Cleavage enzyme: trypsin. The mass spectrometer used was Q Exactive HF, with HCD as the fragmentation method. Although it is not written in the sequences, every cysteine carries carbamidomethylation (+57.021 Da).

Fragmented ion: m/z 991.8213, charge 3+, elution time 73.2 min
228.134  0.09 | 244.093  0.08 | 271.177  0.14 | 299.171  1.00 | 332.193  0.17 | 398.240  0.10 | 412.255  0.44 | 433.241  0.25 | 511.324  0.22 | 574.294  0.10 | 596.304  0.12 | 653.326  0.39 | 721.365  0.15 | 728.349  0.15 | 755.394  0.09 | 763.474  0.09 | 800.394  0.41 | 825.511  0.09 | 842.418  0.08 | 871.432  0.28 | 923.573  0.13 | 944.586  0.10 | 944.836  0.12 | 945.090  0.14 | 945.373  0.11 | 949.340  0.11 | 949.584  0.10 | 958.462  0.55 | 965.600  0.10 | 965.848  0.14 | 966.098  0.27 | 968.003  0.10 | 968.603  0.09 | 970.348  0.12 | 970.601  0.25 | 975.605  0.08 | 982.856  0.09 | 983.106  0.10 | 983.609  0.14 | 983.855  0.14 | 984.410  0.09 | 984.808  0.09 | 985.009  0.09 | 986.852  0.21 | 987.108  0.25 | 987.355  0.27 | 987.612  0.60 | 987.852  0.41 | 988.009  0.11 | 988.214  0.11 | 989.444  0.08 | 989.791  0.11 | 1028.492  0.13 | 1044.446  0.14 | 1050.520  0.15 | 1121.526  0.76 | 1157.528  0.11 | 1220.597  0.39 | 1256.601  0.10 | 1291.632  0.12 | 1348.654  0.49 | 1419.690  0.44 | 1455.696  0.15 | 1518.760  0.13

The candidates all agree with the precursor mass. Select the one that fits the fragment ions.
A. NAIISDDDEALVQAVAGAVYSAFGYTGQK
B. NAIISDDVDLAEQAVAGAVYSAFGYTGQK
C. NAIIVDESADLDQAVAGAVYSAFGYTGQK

Answer: C

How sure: high
Peak assignments:
  299.171 b3
  1121.526 y10
  958.462 y9
  1348.654 y13
  412.255 b4
  1419.690 y14
  800.394 y7
  653.326 y6
  1220.597 y11
  871.432 y8
  433.241 y4
  511.324 b5
  332.193 y3
  1455.696 b14
  271.177 a3
  1028.492 b10
  1518.760 y15
  1291.632 y12
  596.304 y5
  1256.601 b12
  755.394 b7
  228.134 int(VAG)
  842.418 b8
  244.093 int(DQ)